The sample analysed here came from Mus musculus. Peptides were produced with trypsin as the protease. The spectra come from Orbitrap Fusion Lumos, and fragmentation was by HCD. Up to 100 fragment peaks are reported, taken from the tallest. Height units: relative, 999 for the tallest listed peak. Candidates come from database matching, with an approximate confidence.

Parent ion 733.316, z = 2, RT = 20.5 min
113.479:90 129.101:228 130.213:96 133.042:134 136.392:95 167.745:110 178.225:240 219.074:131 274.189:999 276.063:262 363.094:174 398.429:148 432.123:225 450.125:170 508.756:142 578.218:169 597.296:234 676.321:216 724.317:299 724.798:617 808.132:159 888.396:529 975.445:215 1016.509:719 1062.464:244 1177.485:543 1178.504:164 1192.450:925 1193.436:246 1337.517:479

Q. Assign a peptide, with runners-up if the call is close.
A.
1) KC(cam)DSSPDSAEDVR (prob. 0.99)

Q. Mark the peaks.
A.
- y_2, 274.189
- y_6, 676.321
- y_8, 888.396
- y_9, 975.445
- y_10, 1062.464
- y_11, 1177.485
- y_12, 1337.517
- b_5, 578.218
- b_11, 1192.450
- precursor-H2O^2, 724.317
- precursor-NH3^2, 724.798
- int(C(cam)D), 276.063
- int(C(cam)DS), 363.094
- int(C(cam)DSS), 450.125
- immonium C(cam), 133.042

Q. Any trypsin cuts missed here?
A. missed=1; after K1.

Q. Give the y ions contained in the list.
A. y2, y6, y8, y9, y10, y11 and y12.

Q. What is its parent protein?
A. Alpha-2-HS-glycoprotein (AHSG, P12763, Bos taurus), residues 131 to 143.

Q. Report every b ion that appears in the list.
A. b5 and b11.